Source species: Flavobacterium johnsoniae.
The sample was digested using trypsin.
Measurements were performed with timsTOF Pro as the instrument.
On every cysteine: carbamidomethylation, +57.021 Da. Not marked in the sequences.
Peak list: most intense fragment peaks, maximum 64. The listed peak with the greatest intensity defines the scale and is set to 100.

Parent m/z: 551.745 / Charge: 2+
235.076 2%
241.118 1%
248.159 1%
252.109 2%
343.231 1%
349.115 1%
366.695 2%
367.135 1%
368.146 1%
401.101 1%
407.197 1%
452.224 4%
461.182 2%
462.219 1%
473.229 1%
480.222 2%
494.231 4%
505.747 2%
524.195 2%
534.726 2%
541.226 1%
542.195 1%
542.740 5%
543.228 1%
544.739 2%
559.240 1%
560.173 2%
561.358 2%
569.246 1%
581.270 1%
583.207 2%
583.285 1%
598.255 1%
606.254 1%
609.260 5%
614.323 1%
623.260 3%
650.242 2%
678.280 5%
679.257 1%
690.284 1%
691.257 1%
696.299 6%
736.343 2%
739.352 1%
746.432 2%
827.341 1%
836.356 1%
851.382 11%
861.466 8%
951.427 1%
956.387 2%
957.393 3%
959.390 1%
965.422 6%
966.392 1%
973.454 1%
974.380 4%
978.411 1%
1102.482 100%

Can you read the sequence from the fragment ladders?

Since the precursor at m/z 551.745 has charge 2+, its neutral mass is 1101.475 Da.

Starting from water plus a proton (19.018), the y series reads from the C-terminus:
y ion 407.197: +388.179 = a gap, not read here
y ion 494.231: +87.034 = S
y ion 623.260: +129.029 = E
y ion 736.343: +113.083 = L/I
y ion 851.382: +115.039 = D
y ion 965.422: +114.040 = N
What remains between the final y ion and the whole peptide (MH+)? 137.06 = H

b series (read from the N-terminus; start 1.007, a proton):
b2 252.109: +251.102 = possibly H + N
b3 367.135: +115.026 = D
b4 480.222: +113.087 = L/I
b5 609.260: +129.038 = E
b6 696.299: +87.039 = S
b7 827.341: +131.042 = M
b8 956.387: +129.046 = E
Step from the final b ion to the whole peptide (MH+ - H2O): 128.09 = K

The spectrum matches HNDLESMEK, whose calculated mass is 1101.476 Da. The masses do not tell L from I, so that choice is not read from the ladders.

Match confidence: 0.99
Fragment ions:
1102.482 → precursor
851.382 → y7
965.422 → y8
696.299 → b6
678.280 → b6-H2O
609.260 → b5
542.740 → precursor-H2O++
494.231 → y4
452.224 → a4
623.260 → y5
252.109 → b2
736.343 → y6
956.387 → b8
480.222 → b4
543.228 → precursor-NH3++
581.270 → a5
606.254 → y5-NH3
367.135 → b3
407.197 → y3
679.257 → b6-NH3
827.341 → b7